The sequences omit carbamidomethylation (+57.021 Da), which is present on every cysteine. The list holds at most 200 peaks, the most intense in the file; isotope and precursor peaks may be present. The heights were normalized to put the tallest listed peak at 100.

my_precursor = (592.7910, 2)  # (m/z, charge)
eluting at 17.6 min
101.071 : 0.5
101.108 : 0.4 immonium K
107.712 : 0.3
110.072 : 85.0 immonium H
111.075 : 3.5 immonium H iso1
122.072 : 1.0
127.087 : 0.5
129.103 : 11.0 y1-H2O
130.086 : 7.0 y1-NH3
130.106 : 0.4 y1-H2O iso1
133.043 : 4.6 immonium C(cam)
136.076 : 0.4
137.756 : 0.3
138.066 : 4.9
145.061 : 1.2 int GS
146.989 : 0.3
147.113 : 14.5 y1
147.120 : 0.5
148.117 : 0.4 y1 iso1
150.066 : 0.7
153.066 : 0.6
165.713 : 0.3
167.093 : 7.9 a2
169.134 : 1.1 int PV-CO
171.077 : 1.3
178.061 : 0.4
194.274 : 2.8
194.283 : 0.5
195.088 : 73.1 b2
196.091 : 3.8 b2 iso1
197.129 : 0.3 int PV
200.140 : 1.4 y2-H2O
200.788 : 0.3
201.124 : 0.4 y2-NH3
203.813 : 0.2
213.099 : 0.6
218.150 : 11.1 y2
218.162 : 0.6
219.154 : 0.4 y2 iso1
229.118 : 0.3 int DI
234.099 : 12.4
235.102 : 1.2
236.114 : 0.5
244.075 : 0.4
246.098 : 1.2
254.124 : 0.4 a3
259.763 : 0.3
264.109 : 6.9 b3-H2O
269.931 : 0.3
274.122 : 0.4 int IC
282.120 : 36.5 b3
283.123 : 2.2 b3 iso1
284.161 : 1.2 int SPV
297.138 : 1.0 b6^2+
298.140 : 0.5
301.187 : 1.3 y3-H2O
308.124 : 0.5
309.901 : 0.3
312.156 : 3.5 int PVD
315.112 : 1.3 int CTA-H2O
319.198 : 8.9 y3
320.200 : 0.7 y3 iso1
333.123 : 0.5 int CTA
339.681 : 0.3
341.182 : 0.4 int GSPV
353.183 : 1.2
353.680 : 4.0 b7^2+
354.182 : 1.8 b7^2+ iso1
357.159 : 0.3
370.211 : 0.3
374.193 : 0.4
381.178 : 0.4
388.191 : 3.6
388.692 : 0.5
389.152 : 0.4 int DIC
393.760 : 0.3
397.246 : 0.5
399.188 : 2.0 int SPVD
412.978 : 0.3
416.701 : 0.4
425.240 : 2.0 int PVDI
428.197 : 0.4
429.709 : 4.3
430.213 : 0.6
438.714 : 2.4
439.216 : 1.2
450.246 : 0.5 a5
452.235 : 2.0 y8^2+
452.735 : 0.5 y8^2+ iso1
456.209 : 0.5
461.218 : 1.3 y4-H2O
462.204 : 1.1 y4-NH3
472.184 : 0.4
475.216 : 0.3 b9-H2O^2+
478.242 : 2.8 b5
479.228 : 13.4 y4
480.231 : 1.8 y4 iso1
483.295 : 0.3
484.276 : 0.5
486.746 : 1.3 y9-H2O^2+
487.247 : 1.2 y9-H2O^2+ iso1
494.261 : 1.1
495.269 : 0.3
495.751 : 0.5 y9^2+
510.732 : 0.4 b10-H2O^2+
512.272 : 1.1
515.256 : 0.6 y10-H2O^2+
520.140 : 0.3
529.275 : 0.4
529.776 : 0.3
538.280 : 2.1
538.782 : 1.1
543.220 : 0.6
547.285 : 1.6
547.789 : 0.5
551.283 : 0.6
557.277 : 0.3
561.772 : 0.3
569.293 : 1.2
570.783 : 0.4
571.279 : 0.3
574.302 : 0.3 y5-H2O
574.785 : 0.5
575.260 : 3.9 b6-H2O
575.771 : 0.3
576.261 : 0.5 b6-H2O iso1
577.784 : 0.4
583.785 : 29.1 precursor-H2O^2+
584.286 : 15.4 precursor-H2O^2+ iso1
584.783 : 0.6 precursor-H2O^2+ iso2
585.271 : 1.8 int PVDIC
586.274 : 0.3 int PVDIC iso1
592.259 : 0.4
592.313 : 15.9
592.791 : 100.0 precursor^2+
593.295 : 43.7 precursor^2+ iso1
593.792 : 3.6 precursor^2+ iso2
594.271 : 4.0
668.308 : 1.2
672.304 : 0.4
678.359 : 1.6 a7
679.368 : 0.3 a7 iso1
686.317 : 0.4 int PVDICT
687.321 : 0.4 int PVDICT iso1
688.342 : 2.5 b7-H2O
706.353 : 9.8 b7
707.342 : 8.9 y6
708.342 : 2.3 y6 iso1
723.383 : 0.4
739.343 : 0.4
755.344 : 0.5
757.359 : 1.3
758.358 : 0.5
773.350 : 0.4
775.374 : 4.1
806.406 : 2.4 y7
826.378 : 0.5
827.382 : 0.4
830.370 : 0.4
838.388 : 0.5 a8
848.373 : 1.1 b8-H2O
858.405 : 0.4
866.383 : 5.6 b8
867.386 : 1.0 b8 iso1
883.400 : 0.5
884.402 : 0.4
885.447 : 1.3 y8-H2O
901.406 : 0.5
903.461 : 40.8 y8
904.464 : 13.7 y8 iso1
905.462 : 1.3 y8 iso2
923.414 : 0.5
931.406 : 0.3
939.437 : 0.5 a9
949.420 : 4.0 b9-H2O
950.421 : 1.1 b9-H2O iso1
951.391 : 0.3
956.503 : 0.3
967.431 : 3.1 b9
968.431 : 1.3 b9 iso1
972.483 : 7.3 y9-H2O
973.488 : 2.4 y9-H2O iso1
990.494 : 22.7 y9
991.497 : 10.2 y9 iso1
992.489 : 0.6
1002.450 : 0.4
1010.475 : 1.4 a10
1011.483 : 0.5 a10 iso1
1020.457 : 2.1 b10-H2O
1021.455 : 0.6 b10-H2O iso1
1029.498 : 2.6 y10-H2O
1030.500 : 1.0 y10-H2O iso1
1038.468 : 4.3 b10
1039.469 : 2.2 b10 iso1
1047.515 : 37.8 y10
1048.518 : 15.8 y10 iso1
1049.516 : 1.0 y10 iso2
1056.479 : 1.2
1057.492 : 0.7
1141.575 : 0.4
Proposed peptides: {"HGSPVDICTAK": 0.99}
Modifications: only the fixed ones; Intensity explained: 88%; Backbone bonds with an ion: 10 of 10; From protein: Antithrombin-III (SERPINC1, P01008)

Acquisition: The sample originates from Homo sapiens. Sample conditions: material: blood plasma. The spectra were recorded with HCD fragmentation.